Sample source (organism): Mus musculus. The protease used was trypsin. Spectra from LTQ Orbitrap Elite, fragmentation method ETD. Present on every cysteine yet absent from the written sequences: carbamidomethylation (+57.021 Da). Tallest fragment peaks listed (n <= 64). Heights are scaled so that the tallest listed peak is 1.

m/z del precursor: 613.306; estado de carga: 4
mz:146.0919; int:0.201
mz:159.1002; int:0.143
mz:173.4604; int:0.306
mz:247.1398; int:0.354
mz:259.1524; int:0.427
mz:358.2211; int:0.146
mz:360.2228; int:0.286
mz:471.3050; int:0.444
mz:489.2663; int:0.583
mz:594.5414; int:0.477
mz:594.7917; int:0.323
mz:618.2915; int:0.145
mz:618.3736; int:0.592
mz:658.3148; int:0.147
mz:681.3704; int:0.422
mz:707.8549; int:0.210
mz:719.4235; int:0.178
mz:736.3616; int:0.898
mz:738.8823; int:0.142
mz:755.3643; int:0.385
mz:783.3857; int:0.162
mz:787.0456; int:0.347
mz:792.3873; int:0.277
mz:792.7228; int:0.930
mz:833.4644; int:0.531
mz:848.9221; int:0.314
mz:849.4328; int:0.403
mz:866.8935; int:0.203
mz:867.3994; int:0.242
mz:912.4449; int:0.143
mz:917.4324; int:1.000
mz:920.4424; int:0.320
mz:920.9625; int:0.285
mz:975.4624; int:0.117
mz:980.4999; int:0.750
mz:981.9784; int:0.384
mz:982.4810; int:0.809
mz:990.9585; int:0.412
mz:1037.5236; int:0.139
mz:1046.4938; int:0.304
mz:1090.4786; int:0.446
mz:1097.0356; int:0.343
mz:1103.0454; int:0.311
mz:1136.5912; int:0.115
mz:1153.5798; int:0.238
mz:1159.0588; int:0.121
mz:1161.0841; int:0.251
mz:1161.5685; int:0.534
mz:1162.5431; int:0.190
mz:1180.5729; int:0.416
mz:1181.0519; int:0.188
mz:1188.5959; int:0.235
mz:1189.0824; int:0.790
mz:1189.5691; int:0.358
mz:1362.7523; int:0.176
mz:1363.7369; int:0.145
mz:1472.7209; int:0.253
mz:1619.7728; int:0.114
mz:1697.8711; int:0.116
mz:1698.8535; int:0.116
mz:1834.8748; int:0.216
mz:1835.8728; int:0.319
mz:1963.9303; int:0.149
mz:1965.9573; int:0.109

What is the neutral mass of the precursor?
2449.195 Da = 4 × (m/z − 1.00728).

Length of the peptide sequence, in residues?
Its length is 22 residues.

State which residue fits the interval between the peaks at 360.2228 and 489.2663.
The observed gap, 129.0435, agrees with the residue mass of glutamate (E), 129.0426.

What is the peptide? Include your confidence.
{"QTLEEHYGDKPVGM[Oxidation]GGTFIVQK": "confident"}

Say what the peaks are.
146.09 is c1 | 247.14 is c2 | 259.15 is z2 | 358.22 is z3 | 360.22 is c3 | 471.31 is z4 | 489.27 is c4 | 618.37 is z5 | 658.31 is c11 2+ | 681.37 is z13 2+ | 707.85 is c12 2+ | 719.42 is z6 | 736.36 is c13 2+ | 738.88 is z14 2+ | 755.36 is c6 | 833.46 is z8 | 848.92 is z16 2+ | 866.89 is c16 2+ | 867.40 is c16 2+ M+1 | 917.43 is c17 2+ | 975.46 is c8 | 980.50 is z9 | 981.98 is z18 2+ | 982.48 is z18 2+ M+1 | 990.96 is c18 2+ | 1037.52 is z10 | 1046.49 is z19 2+ | 1090.48 is c9 | 1097.04 is c20 2+ | 1103.05 is z20 2+ | 1136.59 is z11 | 1153.58 is z21 2+ | 1161.08 is c21 2+ | 1362.75 is z13+H

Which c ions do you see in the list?
c1, c2, c3, c4, c6, c8, c9, c11, c12, c13, c16, c17, c18, c20 and c21.